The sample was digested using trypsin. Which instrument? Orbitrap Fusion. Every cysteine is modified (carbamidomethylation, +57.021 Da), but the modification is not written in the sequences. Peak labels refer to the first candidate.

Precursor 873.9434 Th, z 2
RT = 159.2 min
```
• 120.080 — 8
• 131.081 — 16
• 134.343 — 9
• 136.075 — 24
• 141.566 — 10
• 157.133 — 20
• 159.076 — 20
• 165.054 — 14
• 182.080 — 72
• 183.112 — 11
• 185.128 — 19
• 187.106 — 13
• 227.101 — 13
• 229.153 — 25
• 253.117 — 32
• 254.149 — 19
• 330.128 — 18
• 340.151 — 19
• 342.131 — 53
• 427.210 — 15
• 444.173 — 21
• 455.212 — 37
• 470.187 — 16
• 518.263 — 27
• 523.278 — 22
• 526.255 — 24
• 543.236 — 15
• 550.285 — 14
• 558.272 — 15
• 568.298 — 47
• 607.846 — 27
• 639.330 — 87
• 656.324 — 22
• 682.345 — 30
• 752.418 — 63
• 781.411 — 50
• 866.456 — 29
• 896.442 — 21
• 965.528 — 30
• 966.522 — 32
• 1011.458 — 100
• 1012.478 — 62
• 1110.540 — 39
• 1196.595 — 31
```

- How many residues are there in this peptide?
  Peptide length = 16 residues.

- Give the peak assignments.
  182.080 y1 +Y; 253.117 y2 +A; 340.151 y3 +S; 185.128 b2 +AL; 526.255 b5 +PED; 639.330 b6 +L; 752.418 b7 +I; 866.456 b8 +N; 965.528 b9 +V; 157.133 a2; 330.128 VDD internal; 342.131 PED internal; 444.173 NVDD internal; 455.212 LPED internal; 568.298 PEDLI internal; 136.075 Y immonium

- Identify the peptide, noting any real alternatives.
  ALPEDLINVDDVISAY (prob. 0.99)